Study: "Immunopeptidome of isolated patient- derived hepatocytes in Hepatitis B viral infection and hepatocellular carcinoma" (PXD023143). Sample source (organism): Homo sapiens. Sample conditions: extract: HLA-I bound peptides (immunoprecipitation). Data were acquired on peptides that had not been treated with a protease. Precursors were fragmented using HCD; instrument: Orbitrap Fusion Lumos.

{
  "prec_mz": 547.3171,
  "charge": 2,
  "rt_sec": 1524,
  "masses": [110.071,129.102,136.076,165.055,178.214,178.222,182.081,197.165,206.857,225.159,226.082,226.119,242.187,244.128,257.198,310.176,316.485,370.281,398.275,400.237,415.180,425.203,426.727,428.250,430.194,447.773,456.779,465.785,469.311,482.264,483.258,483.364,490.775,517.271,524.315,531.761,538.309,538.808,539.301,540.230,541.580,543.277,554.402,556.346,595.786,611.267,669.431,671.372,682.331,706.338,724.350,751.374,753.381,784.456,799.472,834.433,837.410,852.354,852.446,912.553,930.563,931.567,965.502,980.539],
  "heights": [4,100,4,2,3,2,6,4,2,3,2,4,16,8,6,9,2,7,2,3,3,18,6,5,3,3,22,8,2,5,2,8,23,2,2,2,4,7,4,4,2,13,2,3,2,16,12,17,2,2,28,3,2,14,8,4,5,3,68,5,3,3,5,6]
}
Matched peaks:
136.076,immonium Y
182.081,y1
225.159,b2-17
242.187,b2
244.128,internal-DK
257.198,internal-KK
310.176,y2
370.281,b3
415.180,internal-IADD
425.203,y3
426.727,y7^2
428.250,internal-KIAD
430.194,internal-ADDK
447.773,b8-18^2
456.779,b8^2
482.264,y8-17^2
483.364,b4
490.775,y8^2
538.309,prec-18^2
538.808,prec-17^2
540.230,y4
554.402,b5
611.267,y5
669.431,b6
706.338,y6-18
724.350,y6
784.456,b7
834.433,y7-18
852.446,y7
912.553,b8
980.539,y8
Hits:
  IKKIADDKY | very strong
Monoisotopic mass: 1092.6179 Da
Precursor error: +1.6 ppm
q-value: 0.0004
From protein: Endoplasmin (HSP90B1, P14625)
Neutral mass: 1092.620 Da
Order not fixed by the main ion series: none